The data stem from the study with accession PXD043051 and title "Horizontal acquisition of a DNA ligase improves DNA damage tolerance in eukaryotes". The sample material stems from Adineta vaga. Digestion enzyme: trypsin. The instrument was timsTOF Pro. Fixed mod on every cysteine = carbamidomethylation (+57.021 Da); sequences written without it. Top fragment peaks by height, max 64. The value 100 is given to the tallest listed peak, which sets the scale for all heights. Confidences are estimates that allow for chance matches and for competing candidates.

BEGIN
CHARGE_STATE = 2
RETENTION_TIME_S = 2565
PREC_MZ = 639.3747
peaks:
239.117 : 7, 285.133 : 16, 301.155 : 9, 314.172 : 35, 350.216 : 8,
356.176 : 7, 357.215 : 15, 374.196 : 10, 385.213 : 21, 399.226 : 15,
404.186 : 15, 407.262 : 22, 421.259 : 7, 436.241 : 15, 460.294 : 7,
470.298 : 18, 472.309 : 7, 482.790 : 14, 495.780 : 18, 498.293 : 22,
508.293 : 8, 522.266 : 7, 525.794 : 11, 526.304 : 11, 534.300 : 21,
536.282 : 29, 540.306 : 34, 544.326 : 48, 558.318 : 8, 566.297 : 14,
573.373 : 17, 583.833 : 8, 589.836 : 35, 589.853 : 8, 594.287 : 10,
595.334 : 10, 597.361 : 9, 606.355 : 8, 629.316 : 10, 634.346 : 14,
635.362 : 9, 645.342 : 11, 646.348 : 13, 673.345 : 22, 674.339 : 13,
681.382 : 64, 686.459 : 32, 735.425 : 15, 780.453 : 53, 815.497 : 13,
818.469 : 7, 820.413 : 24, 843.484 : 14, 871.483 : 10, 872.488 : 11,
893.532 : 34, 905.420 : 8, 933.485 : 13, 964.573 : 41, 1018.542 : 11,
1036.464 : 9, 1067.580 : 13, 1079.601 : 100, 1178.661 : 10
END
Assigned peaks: 407.262 [y3], 544.326 [y4], 681.382 [y5], 780.453 [y6], 893.532 [y7], 964.573 [y8], 482.790 [y8(2+)], 1079.601 [y9], 540.306 [y9(2+)], 1178.661 [y10], 589.836 [y10(2+)], 314.172 [b3], 385.213 [b4], 498.293 [b5], 597.361 [b6], 871.483 [b8], 436.241 [b8(2+)], 1018.542 [b9], 357.215 [a4], 470.298 [a5], 843.484 [a8], 285.133 [internal HF], 350.216 [internal LVH], 374.196 [internal VHH], 399.226 [internal VDAL], 421.259 [internal ALVH], 872.488 [b8 isotope]
Proposed peptide: VVDALVHHFIK (99%)
Chemical formula: C61H96N16O14 | Theoretical neutral mass: 1276.7292 Da | Mass error: +4.4 ppm | Backbone bonds with an ion: 9 of 10 | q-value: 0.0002 | Order not shown by the fragments: I10-K11